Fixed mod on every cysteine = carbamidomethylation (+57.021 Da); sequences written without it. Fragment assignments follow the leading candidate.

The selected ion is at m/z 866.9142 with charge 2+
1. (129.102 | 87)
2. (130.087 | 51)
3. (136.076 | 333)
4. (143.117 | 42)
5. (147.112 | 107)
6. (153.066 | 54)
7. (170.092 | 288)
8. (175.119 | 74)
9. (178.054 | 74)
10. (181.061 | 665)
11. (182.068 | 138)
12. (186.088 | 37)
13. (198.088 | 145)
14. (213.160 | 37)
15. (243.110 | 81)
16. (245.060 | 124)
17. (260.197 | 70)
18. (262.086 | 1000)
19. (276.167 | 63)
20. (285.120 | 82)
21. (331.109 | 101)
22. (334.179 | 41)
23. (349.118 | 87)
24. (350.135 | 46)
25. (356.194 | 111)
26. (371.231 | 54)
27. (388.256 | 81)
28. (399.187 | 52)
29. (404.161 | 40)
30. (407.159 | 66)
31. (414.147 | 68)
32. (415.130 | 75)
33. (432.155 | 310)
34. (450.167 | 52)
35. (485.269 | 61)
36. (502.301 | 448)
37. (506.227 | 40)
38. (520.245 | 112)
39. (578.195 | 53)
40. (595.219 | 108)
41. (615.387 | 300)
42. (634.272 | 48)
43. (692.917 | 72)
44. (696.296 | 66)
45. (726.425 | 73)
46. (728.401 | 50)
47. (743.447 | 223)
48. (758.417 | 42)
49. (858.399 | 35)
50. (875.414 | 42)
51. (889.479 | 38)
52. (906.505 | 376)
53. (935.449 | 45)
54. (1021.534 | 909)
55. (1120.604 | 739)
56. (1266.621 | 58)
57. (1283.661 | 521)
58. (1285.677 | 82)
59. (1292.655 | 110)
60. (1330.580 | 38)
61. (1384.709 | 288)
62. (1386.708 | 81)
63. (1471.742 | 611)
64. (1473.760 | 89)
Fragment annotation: 147.112 = y1 +K, 260.197 = y2 +L, 388.256 = y3 +Q, 502.301 = y4 +N, 615.387 = y5 +I, 743.447 = y6 +Q, 906.505 = y7 +Y, 1021.534 = y8 +D, 1120.604 = y9 +V, 1283.661 = y10 +Y, 1384.709 = y11 +T, 1471.742 = y12 +S, 262.086 = b2 +NM(+15.99), 349.118 = b3 +S, 450.167 = b4 +T, 129.102 = y1-H2O, 130.087 = y1-NH3, 371.231 = y3-NH3, 485.269 = y4-NH3, 726.425 = y6-NH3, 889.479 = y7-NH3, 1266.621 = y10-NH3, 198.088 = b2-CH4SO, 245.060 = b2-NH3, 285.120 = b3-CH4SO, 331.109 = b3-H2O, 432.155 = b4-H2O, 595.219 = b5-H2O, 858.399 = precursor-NH3++, 243.110 = int(NQ), 356.194 = int(QIN), 407.159 = int(DYQ), 506.227 = int(VDYQ), 136.076 = immonium Y
First choice: NM(+15.99)STYVDYQINQLK (99%)
Elemental formula: C75H117N19O26S | Precursor error: +0.0 ppm | Intensity explained: 74% | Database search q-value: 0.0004 | Order taken from the database: N1-M2

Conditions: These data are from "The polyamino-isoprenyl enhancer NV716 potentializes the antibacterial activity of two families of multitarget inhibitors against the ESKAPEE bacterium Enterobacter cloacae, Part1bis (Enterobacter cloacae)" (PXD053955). Species: Enterobacter cloacae. Conditions of this sample: strain: ATCC 23355; material: cell lysate; extract: streptavidin enrichment of click-labelled proteins. Proteolysis: trypsin. Data were collected on Q Exactive Plus. Fragment peaks have been charge-reduced to 1+ wherever their charge could be determined.